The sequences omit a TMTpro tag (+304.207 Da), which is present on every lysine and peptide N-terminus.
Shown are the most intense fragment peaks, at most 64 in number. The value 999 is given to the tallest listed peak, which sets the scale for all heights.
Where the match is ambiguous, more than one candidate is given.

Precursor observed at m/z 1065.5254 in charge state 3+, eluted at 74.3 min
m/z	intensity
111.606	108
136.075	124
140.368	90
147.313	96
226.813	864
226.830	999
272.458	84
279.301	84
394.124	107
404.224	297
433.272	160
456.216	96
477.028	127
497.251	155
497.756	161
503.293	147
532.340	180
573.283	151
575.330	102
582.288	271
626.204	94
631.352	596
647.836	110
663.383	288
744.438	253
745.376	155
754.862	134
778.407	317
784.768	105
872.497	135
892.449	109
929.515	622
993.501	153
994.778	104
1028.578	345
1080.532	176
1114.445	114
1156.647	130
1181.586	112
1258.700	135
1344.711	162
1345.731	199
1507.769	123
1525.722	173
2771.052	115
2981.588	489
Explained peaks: y9 929.515; y6 631.352; y10 1028.578; b4 778.407; y3 404.224; b3 663.383; y7 744.438; b2 532.340; b8 1080.532; y13 1344.711; b1 433.272; b7 993.501; y4 503.293; y8 872.497; y11 1156.647; Imm-Y 136.075; y14 1507.769; b9 1181.586; b6 892.449; internal-DDY 394.124
Best match: QVMDGGTSTLDDYYSTQVGQIGAVTQR (99%)
Mods: only the fixed ones; Intensity explained: 46%; Bond coverage: 18 of 26; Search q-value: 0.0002; Source protein: Flagellar hook-associated protein 1 (flgK, Q6MQD3); Observed mass: 3193.554 Da; Residues whose order the peaks leave open: L10-Y13, S15-T16, G22-A23, T25-R27

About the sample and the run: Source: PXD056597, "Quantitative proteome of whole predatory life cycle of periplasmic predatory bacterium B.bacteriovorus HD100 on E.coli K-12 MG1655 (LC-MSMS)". The sample comes from Bdellovibrio bacteriovorus HD100. The enzyme used for digestion was trypsin. MS instrument: Orbitrap Fusion Lumos.